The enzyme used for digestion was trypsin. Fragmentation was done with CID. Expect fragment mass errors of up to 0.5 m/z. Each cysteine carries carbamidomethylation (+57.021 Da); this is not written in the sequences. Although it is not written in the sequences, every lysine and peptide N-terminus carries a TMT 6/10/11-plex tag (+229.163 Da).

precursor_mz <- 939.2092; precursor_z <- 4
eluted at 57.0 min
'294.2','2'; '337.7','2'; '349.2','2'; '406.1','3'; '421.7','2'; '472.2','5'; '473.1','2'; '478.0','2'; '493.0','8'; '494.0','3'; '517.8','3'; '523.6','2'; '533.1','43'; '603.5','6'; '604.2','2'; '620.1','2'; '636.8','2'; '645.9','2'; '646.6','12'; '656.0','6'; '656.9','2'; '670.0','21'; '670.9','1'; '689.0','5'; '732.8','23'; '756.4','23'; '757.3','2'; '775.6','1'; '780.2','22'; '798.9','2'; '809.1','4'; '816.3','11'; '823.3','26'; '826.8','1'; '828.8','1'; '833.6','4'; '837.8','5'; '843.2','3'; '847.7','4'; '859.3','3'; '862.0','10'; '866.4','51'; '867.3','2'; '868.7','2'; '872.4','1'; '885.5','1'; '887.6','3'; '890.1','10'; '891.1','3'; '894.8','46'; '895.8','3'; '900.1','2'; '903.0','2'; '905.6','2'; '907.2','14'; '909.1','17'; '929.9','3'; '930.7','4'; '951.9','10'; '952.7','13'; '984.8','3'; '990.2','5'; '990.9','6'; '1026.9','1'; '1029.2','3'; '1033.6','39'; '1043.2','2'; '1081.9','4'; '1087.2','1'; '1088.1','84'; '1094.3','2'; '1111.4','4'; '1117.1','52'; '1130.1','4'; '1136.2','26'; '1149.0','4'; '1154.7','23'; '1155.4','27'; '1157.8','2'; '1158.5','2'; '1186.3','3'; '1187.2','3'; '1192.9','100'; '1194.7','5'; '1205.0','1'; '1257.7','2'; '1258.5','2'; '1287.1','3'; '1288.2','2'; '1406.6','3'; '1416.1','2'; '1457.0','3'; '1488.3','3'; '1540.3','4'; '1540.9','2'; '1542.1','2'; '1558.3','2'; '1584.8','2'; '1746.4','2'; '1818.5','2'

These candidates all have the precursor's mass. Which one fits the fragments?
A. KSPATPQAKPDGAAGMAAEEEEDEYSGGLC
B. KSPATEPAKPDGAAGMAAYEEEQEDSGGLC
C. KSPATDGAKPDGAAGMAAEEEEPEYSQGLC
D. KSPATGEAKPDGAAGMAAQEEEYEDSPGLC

A, that is, KSPATPQAKPDGAAGMAAEEEEDEYSGGLC.

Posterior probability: 99%
Labelled peaks:
y4: 406.1
y5: 493.0
y5 iso1: 494.0
a2: 646.6
b16 3+: 732.8
b17 3+: 756.4
b18 3+: 780.2
b19 3+: 823.3
b10 2+: 847.7
b20 3+: 866.4
b21 3+: 909.1
y9: 1029.2
b15 2+ or b24 3+: 1033.6
b25 3+: 1088.1
b26 3+: 1117.1
b27 3+: 1136.2
b29 3+: 1192.9
y26 2+: 1457.0